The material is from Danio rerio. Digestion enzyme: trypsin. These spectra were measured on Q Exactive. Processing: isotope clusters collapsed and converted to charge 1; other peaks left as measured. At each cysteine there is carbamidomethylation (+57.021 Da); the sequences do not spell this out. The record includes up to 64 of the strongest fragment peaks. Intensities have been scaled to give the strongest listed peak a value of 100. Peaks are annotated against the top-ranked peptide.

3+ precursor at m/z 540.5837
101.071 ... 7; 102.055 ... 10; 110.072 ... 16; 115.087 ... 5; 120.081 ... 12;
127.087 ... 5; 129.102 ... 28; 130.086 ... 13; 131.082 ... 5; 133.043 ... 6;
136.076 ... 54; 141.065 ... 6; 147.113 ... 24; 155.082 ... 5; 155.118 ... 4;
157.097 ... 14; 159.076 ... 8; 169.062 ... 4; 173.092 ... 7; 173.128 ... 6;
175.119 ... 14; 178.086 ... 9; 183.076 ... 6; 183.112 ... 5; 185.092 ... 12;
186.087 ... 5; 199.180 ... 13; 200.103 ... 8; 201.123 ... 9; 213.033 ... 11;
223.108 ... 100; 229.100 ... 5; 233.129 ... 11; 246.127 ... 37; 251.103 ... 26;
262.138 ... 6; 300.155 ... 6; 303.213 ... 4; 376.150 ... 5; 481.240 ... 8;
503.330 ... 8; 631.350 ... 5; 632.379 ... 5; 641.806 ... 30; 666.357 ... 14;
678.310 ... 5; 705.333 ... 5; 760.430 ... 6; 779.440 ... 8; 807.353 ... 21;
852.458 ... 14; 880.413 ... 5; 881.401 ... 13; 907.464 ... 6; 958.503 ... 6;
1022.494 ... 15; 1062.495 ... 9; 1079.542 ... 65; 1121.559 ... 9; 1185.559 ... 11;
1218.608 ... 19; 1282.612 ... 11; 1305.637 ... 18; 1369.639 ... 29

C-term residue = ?
Lysine, written K.

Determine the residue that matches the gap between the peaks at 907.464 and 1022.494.
A difference of 115.030 is observed; it matches aspartate (D), residue mass 115.027.

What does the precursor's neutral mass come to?
1618.729 Da. Working: subtract the proton mass 1.00728 from the m/z, then multiply by 3.

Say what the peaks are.
101.07  Imm-Q
102.06  Imm-E
129.10  y1-H2O
130.09  y1-NH3
136.08  Imm-Y
147.11  y1
223.11  a2
251.10  b2
303.21  y2
376.15  int(PYD)
503.33  y4
632.38  y5
641.81  y10 2+
760.43  y6
907.46  y7
1022.49  y8
1121.56  y9-CH4SO
1185.56  y9
1218.61  y10-CH4SO
1282.61  y10
1305.64  y11-CH4SO
1369.64  y11

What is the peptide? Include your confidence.
1. SYSPYDM[Oxidation]QESIRK | 0.99